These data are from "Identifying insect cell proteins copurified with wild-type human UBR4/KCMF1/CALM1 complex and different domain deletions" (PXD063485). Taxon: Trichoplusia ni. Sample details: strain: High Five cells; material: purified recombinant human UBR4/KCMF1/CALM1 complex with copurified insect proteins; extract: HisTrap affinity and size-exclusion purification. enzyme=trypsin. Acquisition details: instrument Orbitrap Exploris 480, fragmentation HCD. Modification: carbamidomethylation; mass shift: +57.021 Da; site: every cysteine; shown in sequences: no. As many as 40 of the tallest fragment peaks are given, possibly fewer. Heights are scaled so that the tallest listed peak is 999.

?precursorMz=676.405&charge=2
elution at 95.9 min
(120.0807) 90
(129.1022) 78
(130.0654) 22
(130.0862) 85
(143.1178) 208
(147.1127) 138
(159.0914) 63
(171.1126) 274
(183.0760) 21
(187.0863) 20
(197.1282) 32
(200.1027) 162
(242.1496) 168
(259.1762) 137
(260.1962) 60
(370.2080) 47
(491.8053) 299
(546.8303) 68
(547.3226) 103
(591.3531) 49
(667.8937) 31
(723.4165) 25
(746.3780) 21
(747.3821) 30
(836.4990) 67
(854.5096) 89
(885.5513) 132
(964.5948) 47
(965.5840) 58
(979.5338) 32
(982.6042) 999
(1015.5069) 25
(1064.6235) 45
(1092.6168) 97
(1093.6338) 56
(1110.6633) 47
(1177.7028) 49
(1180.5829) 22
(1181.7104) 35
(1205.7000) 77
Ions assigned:
982.60: y9
491.81: y9^2
171.11: b2
143.12: a2
242.15: b3
200.10: int(AQ)
147.11: y1
885.55: y8
547.32: y10-NH3^2
1092.62: b11
130.09: y1-NH3
129.10: y1-H2O
1205.70: b12
546.83: y10-H2O^2
260.20: y2
965.58: y9-NH3
1093.63: y10-NH3
591.35: y11^2
1177.70: a12
964.59: y9-H2O
370.21: b4
1110.66: y10
1064.62: a11
979.53: b10
667.89: prec-NH3^2
Match: GLAQPPTRASLLK
Probability correct: 99%
PTMs: none; Formula: C60H106N18O17; Monoisotopic mass: 1350.7983 Da; Share of listed intensity explained: 83%; Bonds covered: 7 of 12; Source protein: Eukaryotic translation initiation factor 3 subunit A (LOC113502878, A0A7E5WI27); Measured neutral mass: 1350.795 Da; Termini: one end was not made by the enzyme; Residues the ladder does not order: G1-L2, P6-S10